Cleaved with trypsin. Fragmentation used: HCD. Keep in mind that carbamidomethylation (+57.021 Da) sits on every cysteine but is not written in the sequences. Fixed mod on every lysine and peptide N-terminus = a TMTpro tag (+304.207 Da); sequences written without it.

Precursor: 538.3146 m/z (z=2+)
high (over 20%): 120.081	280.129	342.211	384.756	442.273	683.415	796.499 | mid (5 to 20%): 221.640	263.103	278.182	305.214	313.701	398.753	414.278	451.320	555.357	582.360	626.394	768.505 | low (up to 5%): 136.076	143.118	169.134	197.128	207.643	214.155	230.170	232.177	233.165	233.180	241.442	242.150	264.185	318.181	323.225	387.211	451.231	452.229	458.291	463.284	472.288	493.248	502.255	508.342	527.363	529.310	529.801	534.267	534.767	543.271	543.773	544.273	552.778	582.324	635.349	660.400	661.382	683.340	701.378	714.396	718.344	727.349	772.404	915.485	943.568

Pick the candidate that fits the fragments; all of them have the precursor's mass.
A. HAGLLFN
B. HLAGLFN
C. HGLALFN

The answer is B, HLAGLFN.

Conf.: probable, 95%
Explained peaks: [(120.081, "imm F"), (242.150, "internal LAG"), (263.103, "y2-NH3"), (280.129, "y2"), (305.214, "intact tag"), (318.181, "internal GLF"), (342.211, "b4(2+)"), (398.753, "b5(2+)"), (414.278, "a1"), (442.273, "b1"), (463.284, "b6-H2O(2+)"), (472.288, "b6(2+)"), (527.363, "a2"), (529.310, "precursor-H2O(2+)"), (529.801, "precursor-NH3(2+)"), (555.357, "b2"), (626.394, "b3"), (683.415, "b4"), (768.505, "a5"), (796.499, "b5"), (943.568, "b6")]